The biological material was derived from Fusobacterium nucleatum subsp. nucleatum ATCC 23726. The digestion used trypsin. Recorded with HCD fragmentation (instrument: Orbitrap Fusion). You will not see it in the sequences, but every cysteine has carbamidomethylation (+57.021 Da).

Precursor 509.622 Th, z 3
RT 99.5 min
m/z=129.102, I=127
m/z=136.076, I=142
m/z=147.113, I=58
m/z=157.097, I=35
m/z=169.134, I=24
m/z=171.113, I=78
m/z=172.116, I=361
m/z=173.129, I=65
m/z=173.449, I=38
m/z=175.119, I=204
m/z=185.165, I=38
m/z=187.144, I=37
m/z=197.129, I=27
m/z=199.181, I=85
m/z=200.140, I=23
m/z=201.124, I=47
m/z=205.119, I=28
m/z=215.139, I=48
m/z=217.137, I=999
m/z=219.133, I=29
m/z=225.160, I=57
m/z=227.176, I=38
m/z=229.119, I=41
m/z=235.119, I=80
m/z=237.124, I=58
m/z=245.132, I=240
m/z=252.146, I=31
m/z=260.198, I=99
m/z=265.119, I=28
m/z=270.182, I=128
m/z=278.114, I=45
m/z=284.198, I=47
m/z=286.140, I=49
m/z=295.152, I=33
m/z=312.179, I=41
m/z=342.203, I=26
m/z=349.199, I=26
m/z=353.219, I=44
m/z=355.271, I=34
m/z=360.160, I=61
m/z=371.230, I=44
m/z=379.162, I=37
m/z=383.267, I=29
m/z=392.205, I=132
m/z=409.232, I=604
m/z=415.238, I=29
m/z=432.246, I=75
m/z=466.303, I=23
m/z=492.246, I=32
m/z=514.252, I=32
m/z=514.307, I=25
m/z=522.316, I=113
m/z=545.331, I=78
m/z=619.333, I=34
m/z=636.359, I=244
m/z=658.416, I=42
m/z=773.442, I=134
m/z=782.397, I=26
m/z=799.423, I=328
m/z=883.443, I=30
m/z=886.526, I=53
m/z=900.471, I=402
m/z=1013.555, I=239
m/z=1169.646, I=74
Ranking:
#1 MLIGVLTYNIPHR (99%)
PTMs: none
Calculated monoisotopic mass: 1525.8439 Da
Intensity explained: 76%
From protein: phosphoribosylglycinamide formyltransferase 1 (purN, D5RFG8)
Order not fixed by the main ion series: M1-L2
Matched peaks: a2 217.137, y3 409.232, y7 900.471, y6 799.423, y5 636.359, b2 245.132, y8 1013.555, y1 175.119, imm Y 136.076, y3-17 392.205, int(IGV) 270.182, int(GV-28) 129.102, y4 522.316, int(LI-28) 199.181, int(PH) 235.119, int(IG) 171.113, y10 1169.646, int(TY-28) 237.124, int(LT) 215.139, int(LIG) 284.198, int(YN) 278.114, int(GVLT) 371.230, y2 312.179, int(LI) 227.176, int(TYN) 379.162, int(LT-28) 187.144, int(GV) 157.097, y5-17 619.333, y2-17 295.152, int(LTYN) 492.246, y7-17 883.443, b4 415.238, int(LIGV) 383.267, int(TY) 265.119, y3^2 205.119, int(LT-18) 197.129, y6-17 782.397, b5 514.307
Further peaks fit a co-eluting peptide: MLDIIGDLK, 2+, precursor 509.29. Ions: y1 147.113, y2 260.198, b3 360.160, y4 432.246, y5 545.331, y6 658.416, y7 773.442, y8 886.526